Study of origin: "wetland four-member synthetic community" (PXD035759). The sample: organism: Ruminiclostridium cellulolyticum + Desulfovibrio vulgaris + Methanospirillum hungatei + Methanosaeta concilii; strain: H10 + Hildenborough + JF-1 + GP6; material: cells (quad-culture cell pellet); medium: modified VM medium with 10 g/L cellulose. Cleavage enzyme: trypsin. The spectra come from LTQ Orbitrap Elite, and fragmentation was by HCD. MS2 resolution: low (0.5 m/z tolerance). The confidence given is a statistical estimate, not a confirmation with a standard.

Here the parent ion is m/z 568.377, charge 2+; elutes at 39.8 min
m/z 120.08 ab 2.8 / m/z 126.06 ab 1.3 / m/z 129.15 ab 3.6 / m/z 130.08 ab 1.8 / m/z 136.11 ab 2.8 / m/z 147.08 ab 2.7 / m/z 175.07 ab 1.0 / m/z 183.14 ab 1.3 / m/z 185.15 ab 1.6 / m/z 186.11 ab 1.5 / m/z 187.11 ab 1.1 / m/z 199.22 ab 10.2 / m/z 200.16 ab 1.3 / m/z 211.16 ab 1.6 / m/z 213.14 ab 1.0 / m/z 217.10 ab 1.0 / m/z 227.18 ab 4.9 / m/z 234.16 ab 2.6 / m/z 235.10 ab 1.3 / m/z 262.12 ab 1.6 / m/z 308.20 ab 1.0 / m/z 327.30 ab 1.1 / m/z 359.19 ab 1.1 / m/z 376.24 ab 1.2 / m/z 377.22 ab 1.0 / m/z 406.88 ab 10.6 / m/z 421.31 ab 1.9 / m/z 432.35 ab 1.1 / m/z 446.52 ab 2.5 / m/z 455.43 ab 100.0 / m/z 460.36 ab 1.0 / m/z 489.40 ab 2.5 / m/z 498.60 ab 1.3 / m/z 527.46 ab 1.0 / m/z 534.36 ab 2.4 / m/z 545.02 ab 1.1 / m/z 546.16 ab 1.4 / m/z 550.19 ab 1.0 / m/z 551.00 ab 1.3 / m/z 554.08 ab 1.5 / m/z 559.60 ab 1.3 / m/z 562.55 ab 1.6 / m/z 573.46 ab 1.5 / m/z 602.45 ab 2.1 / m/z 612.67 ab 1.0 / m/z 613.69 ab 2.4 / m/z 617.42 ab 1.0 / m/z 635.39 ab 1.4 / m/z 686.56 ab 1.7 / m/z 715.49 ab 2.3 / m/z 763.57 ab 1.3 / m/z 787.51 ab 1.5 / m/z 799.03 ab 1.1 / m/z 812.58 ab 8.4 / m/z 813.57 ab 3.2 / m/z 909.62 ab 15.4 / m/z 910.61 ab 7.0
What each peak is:
129.15 → y1-H2O
147.08 → y1
199.22 → a2
227.18 → b2
406.88 → y7++
455.43 → y8++
489.40 → y4
534.36 → b5
602.45 → y5
715.49 → y6
812.58 → y7
813.57 → y7 isotope
909.62 → y8
910.61 → y8 isotope
Sequence: ILPPLIITQK [99%]
Modified residues: none
Chemical formula: C55H98N12O13
Calculated mass: 1134.7376 Da
Cleavages seen: 6 of 9
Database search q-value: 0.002
Species: Ruminiclostridium cellulolyticum
Measured neutral mass: 1134.739 Da